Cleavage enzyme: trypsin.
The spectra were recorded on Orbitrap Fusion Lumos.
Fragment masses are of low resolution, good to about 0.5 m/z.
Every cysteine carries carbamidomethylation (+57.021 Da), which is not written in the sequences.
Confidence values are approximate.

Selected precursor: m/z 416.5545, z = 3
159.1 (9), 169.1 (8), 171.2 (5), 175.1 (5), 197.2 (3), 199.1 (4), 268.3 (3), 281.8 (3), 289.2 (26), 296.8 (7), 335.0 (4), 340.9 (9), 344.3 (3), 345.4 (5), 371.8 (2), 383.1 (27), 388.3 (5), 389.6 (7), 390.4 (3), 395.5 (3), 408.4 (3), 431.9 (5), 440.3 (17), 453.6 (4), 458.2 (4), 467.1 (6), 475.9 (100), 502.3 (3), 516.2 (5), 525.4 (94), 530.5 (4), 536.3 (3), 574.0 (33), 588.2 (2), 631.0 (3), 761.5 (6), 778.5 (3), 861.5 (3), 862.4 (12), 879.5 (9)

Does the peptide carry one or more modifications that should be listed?
Nope.

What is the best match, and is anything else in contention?
1. TPVATGENRFR (99%)

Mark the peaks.
ion	m/z
y1	175.1
y4(2+)	296.8
y6	778.5
y7	879.5
y7(2+)	440.3
y8(2+)	475.9
y9(2+)	525.4
y10(2+)	574.0
y10(3+)	383.1
b2	199.1
y7-H2O	861.5
y7-NH3	862.4
a2	171.2

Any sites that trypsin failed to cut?
1: after R9.